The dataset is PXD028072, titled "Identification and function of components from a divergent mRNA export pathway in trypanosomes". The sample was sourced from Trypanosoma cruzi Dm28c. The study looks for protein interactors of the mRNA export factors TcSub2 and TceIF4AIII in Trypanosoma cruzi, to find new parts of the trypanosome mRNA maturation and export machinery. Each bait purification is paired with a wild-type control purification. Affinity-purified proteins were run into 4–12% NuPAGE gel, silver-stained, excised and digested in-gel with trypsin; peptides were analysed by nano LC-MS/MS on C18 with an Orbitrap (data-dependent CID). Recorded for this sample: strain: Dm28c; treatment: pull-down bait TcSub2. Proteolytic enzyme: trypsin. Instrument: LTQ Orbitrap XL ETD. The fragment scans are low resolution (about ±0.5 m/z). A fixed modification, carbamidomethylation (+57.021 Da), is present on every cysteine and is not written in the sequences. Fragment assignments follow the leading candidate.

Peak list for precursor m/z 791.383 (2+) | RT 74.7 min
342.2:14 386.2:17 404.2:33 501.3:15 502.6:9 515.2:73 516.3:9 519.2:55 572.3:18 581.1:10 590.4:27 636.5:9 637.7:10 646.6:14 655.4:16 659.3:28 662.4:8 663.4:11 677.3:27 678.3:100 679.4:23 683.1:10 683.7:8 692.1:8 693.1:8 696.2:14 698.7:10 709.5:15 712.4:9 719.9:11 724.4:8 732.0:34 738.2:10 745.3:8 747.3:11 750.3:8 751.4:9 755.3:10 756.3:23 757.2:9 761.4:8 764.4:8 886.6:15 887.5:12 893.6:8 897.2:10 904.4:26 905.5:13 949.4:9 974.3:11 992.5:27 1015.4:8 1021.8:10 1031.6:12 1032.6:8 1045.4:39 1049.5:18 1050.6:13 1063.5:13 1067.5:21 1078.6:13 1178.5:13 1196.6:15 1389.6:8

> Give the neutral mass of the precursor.
Using (m/z − 1.00728) × 2, the mass is 1580.751 Da.

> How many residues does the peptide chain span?
Residues: 13.

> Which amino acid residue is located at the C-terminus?
Arginine, R.

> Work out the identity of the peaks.
404.2 = y3 +TQR, 519.2 = y4 +D, 590.4 = y5 +A, 677.3 = y6 +S, 904.4 = y8 +LN, 1067.5 = y9 +Y, 1196.6 = y10 +E, 655.4 = y11++ +I, 386.2 = b3 +(+42.01)-MVI, 515.2 = b4 +E, 678.3 = b5 +Y, 992.5 = b8 +LNS, 1063.5 = b9 +A, 1178.5 = b10 +D, 572.3 = y5-H2O, 659.3 = y6-H2O, 1049.5 = y9-H2O, 1045.4 = b9-H2O, 1389.6 = b12-H2O, 516.3 = b4 isotope, 679.4 = b5 isotope, 1050.6 = y9-H2O isotope

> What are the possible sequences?
(+42.01)-MVIEYLNSADTQR (99%)

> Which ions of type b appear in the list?
b3, b4, b5, b8, b9 and b10.

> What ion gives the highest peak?
m/z 678.3 = b5; the first 5 residues (MVIEY), charge 1+.

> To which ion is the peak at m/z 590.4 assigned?
The signal at m/z 590.4 is annotated y5: the last 5 residues (ADTQR), charge 1+.

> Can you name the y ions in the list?
y3, y4, y5, y6, y8, y9, y10 and y11.